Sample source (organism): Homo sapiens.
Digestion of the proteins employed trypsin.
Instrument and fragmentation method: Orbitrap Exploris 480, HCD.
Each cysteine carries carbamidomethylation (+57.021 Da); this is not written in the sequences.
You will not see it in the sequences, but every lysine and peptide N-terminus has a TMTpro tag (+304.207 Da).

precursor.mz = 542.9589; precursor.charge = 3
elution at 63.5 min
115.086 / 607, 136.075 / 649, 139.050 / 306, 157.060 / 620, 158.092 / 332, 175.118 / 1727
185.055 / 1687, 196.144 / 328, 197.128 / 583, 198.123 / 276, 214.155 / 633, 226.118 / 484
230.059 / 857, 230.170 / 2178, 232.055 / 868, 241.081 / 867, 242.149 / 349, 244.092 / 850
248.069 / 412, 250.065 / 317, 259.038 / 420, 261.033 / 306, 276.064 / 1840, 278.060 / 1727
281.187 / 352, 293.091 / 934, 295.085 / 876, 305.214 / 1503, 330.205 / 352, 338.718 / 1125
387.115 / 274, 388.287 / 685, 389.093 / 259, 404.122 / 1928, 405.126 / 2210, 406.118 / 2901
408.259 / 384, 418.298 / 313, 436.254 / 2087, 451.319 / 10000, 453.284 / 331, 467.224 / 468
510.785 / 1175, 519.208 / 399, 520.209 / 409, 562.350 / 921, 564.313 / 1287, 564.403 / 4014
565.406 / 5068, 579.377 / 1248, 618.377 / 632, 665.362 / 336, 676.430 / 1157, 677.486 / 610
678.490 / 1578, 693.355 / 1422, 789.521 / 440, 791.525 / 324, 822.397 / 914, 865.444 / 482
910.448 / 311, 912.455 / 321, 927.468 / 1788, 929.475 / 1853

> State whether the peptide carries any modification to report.
None.

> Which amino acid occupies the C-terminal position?
The residue is lysine (K).

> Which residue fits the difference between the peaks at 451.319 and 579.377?
That is a gap of 128.058, so it matches glutamine (Q) (residue mass 128.059).

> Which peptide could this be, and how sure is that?
  MQEEEPQK (confidence 0.99)

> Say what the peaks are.
whole tag (305.21); y3-NH3++ (330.21); y3++ (338.72); a1 (408.26); b1 (436.25); y1 (451.32); y2-NH3 (562.35); b2 (564.31); y2 (579.38); a3 (665.36); y3 (676.43); b3 (693.36); b4 (822.40)

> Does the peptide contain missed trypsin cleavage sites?
None present.